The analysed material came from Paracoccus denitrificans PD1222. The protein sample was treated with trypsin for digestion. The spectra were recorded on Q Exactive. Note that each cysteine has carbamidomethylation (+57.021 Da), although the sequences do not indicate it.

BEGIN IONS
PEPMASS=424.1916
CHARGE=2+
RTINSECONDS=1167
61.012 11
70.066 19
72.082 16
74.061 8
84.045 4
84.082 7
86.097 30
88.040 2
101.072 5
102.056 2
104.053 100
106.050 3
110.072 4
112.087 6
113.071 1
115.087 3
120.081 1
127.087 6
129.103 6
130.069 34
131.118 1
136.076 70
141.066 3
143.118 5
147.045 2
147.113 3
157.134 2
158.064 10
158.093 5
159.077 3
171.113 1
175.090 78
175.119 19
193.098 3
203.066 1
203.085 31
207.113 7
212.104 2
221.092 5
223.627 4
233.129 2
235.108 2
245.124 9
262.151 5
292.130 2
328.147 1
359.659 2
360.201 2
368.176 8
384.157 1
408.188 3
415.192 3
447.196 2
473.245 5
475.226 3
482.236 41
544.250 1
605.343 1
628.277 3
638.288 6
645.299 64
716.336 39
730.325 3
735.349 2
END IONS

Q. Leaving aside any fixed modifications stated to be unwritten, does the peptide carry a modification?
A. No reportable modification.

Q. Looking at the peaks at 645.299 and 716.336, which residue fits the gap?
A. The observed gap, 71.037, agrees with the residue mass of alanine (A), 71.037.

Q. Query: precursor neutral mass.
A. Computed: 846.369 Da. Method: (m/z − 1.00728) × 2.

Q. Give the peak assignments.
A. 104.05: immonium M; 112.09: immonium R-NH3; 136.08: immonium Y; 158.09: y1-NH3+; 175.09: a2+; 175.12: y1+; 193.10: YG-CO internal; 203.09: b2+; 207.11: AY-CO internal; 221.09: YG internal; 235.11: AY internal; 245.12: y2-NH3+; 262.15: y2+; 292.13: AYG internal; 384.16: YGY internal; 408.19: y3-NH3+; 482.24: y4+; 628.28: y5-NH3+; 645.30: y5+; 716.34: y6+

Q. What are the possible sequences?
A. MAYGYSR [99%]

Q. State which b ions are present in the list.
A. b2.

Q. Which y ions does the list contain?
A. y1, y2, y4, y5 and y6.

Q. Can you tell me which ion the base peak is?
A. m/z 104.053 is due to immonium M, that is, the immonium ion of methionine.

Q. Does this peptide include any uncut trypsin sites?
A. Zero missed sites.